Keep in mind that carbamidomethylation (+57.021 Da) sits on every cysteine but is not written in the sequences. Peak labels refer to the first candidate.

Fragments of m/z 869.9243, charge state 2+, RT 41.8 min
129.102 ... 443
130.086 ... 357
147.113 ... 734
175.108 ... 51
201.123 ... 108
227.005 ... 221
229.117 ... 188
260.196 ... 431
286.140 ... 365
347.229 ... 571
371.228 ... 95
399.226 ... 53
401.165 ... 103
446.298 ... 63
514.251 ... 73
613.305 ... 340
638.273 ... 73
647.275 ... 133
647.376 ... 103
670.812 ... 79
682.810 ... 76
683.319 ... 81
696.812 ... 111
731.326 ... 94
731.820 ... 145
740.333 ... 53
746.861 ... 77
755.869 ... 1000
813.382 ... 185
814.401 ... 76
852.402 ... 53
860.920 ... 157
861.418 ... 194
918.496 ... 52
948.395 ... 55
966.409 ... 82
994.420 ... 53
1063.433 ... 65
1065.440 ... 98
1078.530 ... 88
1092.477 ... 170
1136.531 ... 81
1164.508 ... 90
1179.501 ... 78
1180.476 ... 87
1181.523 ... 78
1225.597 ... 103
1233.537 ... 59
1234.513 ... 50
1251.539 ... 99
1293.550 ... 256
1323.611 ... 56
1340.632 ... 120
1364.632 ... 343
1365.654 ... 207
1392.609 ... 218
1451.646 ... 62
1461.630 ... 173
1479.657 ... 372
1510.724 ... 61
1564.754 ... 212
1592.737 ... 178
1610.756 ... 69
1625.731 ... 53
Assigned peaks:
| m/z | ion |
|---|---|
| 147.113 | y1 |
| 260.196 | y2 |
| 347.229 | y3 |
| 446.298 | y4 |
| 647.376 | y6 |
| 918.496 | y8 |
| 1078.530 | y9 |
| 1225.597 | y10 |
| 613.305 | y10++ |
| 1340.632 | y11 |
| 670.812 | y11++ |
| 1510.724 | y13 |
| 755.869 | y13++ |
| 1625.731 | y14 |
| 813.382 | y14++ |
| 229.117 | b2 |
| 286.140 | b3 |
| 399.226 | b4 |
| 514.251 | b5 |
| 1092.477 | b9 |
| 1179.501 | b10 |
| 1293.550 | b11 |
| 647.275 | b11++ |
| 1392.609 | b12 |
| 696.812 | b12++ |
| 1479.657 | b13 |
| 740.333 | b13++ |
| 1592.737 | b14 |
| 129.102 | y1-H2O |
| 130.086 | y1-NH3 |
| 1323.611 | y11-NH3 |
| 746.861 | y13-H2O++ |
| 638.273 | b11-H2O++ |
| 1461.630 | b13-H2O |
| 731.326 | b13-H2O++ |
| 731.820 | b13-NH3++ |
| 201.123 | a2 |
| 371.228 | a4 |
| 1364.632 | a12 |
| 860.920 | p-H2O++ |
| 861.418 | p-NH3++ |
| 401.165 | int DGLD |
Rank 1: IDGLDFCRDSNVSLK [confident]
Formula: C73H119N21O26S
Theoretical neutral mass: 1737.8356 Da
Precursor mass error: -0.9 ppm
Matched intensity: 81%
Backbone bonds with an ion: 13 of 14
From protein: Histone acetyltransferase KAT6A (KAT6A, Q92794)
Protein's organism: Homo sapiens

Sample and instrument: Source organism: Homo sapiens. Protein cleavage by trypsin. Setup: Orbitrap Exploris 480, HCD.